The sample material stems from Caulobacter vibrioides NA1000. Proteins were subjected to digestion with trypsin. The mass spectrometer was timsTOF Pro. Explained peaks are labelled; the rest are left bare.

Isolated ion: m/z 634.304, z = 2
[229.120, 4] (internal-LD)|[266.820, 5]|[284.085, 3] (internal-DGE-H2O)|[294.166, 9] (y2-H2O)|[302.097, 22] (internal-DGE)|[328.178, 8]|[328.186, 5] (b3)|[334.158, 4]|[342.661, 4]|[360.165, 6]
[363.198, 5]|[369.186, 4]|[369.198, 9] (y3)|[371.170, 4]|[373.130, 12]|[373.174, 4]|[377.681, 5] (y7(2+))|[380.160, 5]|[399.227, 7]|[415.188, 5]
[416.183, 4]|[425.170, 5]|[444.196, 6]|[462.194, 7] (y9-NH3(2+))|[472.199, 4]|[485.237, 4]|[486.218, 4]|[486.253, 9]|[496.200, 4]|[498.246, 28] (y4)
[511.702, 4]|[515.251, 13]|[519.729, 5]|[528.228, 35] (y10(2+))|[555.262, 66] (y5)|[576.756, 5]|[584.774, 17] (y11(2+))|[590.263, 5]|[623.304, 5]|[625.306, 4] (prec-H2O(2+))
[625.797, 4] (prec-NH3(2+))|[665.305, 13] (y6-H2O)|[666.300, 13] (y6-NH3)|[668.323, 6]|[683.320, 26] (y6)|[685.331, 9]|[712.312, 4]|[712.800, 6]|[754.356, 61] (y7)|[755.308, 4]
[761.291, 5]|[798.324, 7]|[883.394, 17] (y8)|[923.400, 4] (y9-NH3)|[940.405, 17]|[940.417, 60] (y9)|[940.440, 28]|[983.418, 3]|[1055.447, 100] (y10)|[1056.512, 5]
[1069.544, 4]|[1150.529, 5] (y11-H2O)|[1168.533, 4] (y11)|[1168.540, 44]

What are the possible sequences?
VLDGEAQGEGHR
Match confidence: 99%

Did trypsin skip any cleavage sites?
Zero missed sites.